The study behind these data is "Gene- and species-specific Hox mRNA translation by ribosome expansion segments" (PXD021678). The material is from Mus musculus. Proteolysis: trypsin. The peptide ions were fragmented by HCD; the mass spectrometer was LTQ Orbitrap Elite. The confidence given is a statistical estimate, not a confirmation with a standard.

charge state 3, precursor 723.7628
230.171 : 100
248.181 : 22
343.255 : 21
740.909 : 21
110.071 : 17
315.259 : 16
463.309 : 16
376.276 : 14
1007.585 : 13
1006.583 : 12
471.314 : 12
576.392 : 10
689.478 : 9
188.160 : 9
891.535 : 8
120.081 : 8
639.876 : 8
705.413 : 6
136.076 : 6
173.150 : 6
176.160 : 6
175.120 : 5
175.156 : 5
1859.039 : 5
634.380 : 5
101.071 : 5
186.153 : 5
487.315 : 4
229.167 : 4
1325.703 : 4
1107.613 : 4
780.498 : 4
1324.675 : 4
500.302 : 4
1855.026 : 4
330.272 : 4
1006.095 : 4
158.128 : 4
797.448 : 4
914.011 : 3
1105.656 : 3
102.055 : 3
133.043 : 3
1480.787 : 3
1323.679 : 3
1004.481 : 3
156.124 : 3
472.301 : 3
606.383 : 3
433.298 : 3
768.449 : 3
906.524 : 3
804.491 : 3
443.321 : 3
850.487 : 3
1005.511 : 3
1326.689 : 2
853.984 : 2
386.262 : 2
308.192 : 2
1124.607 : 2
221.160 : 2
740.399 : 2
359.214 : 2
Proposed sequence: (tmt)-IQYAK(tmt)TDSDIISK(tmt) [very strong]
Molecular formula: C89[13C]12H168N19[15N]3O29
Calculated monoisotopic mass: 2168.2661 Da
Bond coverage: 11 of 12
Protein match: U2 small nuclear ribonucleoprotein B'' (Snrpb2, Q9CQI7)
Location: 81-93
Species: Mus musculus
Stretches of unproven order: T6-D7
What each peak is: 376.276 (y1), 463.309 (y2), 576.392 (y3), 689.478 (y4), 804.491 (y5), 891.535 (y6), 1107.613 (y8), 768.449 (y10²⁺), 914.011 (y12²⁺), 343.255 (b1), 471.314 (b2), 634.380 (b3), 705.413 (b4), 639.876 (b7²⁺), 1480.787 (b9), 740.909 (b9²⁺), 797.448 (b10²⁺), 853.984 (b11²⁺), 315.259 (a1), 443.321 (a2), 606.383 (a3), 101.071 (imm Q), 136.076 (imm Y), 230.171 (intact tag)